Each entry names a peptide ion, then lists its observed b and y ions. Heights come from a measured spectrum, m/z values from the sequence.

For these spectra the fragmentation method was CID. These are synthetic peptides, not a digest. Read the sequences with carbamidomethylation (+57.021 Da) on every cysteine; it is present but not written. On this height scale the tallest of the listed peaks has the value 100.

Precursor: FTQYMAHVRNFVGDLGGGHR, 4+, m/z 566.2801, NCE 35
MZ=175.119 ab=4 assignment=y1
MZ=185.103 ab=2 assignment=y3++
MZ=199.447 ab=2 assignment=y6+++
MZ=213.614 ab=3 assignment=y4++
MZ=242.125 ab=19 assignment=y5++
MZ=249.123 ab=13 assignment=b2
MZ=298.667 ab=28 assignment=y6++
MZ=312.178 ab=3 assignment=y2
MZ=356.180 ab=2 assignment=y7++
MZ=369.199 ab=8 assignment=y3
MZ=377.182 ab=3 assignment=b3
MZ=384.691 ab=8 assignment=y8++
MZ=416.870 ab=2 assignment=b10+++
MZ=426.221 ab=28 assignment=y4
MZ=428.890 ab=3 assignment=y12+++
MZ=434.225 ab=4 assignment=y9++
MZ=440.195 ab=5 assignment=b7++
MZ=461.913 ab=4 assignment=y13+++
MZ=483.242 ab=74 assignment=y5
MZ=489.729 ab=8 assignment=b8++
MZ=507.599 ab=13 assignment=y14+++
MZ=507.759 ab=13 assignment=y10++
MZ=517.922 ab=6 assignment=b13+++
MZ=531.278 ab=25 assignment=y15+++
MZ=540.245 ab=26 assignment=b4
MZ=556.265 ab=36 assignment=b14+++
MZ=567.779 ab=1 assignment=b9++
MZ=593.959 ab=6 assignment=b15+++
MZ=596.326 ab=9 assignment=y6
MZ=612.966 ab=10 assignment=b16+++
MZ=624.801 ab=6 assignment=b10++
MZ=629.313 ab=72 assignment=y17+++
MZ=631.974 ab=5 assignment=b17+++
MZ=642.831 ab=5 assignment=y12++
MZ=650.981 ab=4 assignment=b18+++
MZ=671.286 ab=4 assignment=b5
MZ=692.366 ab=9 assignment=y13++
MZ=696.667 ab=8 assignment=b19+++
MZ=698.335 ab=8 assignment=b11++
MZ=705.682 ab=29 assignment=y19+++
MZ=711.353 ab=11 assignment=y7
MZ=742.323 ab=9 assignment=b6
MZ=747.869 ab=8 assignment=b12++
MZ=760.895 ab=6 assignment=y14++
MZ=768.375 ab=13 assignment=y8
MZ=776.380 ab=9 assignment=b13++
MZ=796.414 ab=4 assignment=y15++
MZ=833.893 ab=100 assignment=b14++
MZ=867.443 ab=1 assignment=y9
MZ=879.382 ab=2 assignment=b7
MZ=890.435 ab=18 assignment=b15++
MZ=918.946 ab=4 assignment=b16++
MZ=943.466 ab=1 assignment=y17++
MZ=975.968 ab=2 assignment=b18++
MZ=978.450 ab=1 assignment=b8
MZ=1014.512 ab=1 assignment=y10
MZ=1044.497 ab=1 assignment=b19++
MZ=1128.554 ab=1 assignment=y11
MZ=1383.724 ab=1 assignment=y13
MZ=1395.663 ab=1 assignment=b11

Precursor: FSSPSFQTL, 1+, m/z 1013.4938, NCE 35
MZ=322.140 ab=1 assignment=b3
MZ=361.208 ab=2 assignment=y3
MZ=419.193 ab=1 assignment=b4
MZ=506.225 ab=2 assignment=b5
MZ=508.277 ab=2 assignment=y4
MZ=595.309 ab=1 assignment=y5
MZ=653.293 ab=9 assignment=b6
MZ=692.361 ab=100 assignment=y6
MZ=779.393 ab=46 assignment=y7
MZ=781.352 ab=26 assignment=b7
MZ=866.425 ab=1 assignment=y8
MZ=882.399 ab=23 assignment=b8

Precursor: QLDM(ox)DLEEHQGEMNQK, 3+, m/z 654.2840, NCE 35
MZ=195.111 ab=1 assignment=y3++
MZ=242.150 ab=2 assignment=b2
MZ=275.171 ab=2 assignment=y2
MZ=325.152 ab=1 assignment=y5++
MZ=353.663 ab=1 assignment=y6++
MZ=357.177 ab=2 assignment=b3
MZ=389.214 ab=5 assignment=y3
MZ=417.692 ab=3 assignment=y7++
MZ=486.222 ab=34 assignment=y8++
MZ=504.212 ab=2 assignment=b4
MZ=520.255 ab=15 assignment=y4
MZ=550.743 ab=50 assignment=y9++
MZ=564.237 ab=17 assignment=b9++
MZ=615.264 ab=100 assignment=y10++
MZ=619.239 ab=48 assignment=b5
MZ=656.777 ab=1 assignment=b11++
MZ=671.806 ab=45 assignment=y11++
MZ=706.319 ab=38 assignment=y6
MZ=721.299 ab=4 assignment=b12++
MZ=729.320 ab=87 assignment=y12++
MZ=732.323 ab=2 assignment=b6
MZ=786.819 ab=1 assignment=b13++
MZ=802.838 ab=31 assignment=y13++
MZ=834.377 ab=26 assignment=y7
MZ=860.351 ab=79 assignment=y14++
MZ=861.366 ab=17 assignment=b7
MZ=916.893 ab=5 assignment=y15++
MZ=971.436 ab=3 assignment=y8
MZ=990.408 ab=1 assignment=b8
MZ=1100.479 ab=1 assignment=y9
MZ=1127.467 ab=1 assignment=b9
MZ=1229.521 ab=1 assignment=y10
MZ=1312.547 ab=1 assignment=b11
MZ=1457.633 ab=1 assignment=y12

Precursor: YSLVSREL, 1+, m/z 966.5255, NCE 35
MZ=364.187 ab=9 assignment=b3
MZ=417.246 ab=7 assignment=y3
MZ=463.255 ab=9 assignment=b4
MZ=504.278 ab=15 assignment=y4
MZ=550.287 ab=4 assignment=b5
MZ=603.346 ab=10 assignment=y5
MZ=706.388 ab=100 assignment=b6
MZ=716.430 ab=14 assignment=y6
MZ=803.462 ab=7 assignment=y7
MZ=835.431 ab=96 assignment=b7

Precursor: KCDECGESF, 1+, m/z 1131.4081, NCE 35
MZ=382.161 ab=1 assignment=y3
MZ=404.160 ab=8 assignment=b3
MZ=439.182 ab=1 assignment=y4
MZ=533.202 ab=8 assignment=b4
MZ=599.213 ab=7 assignment=y5
MZ=693.233 ab=16 assignment=b5
MZ=728.256 ab=5 assignment=y6
MZ=750.255 ab=11 assignment=b6
MZ=843.283 ab=6 assignment=y7
MZ=879.297 ab=100 assignment=b7
MZ=966.329 ab=73 assignment=b8
MZ=1003.313 ab=17 assignment=y8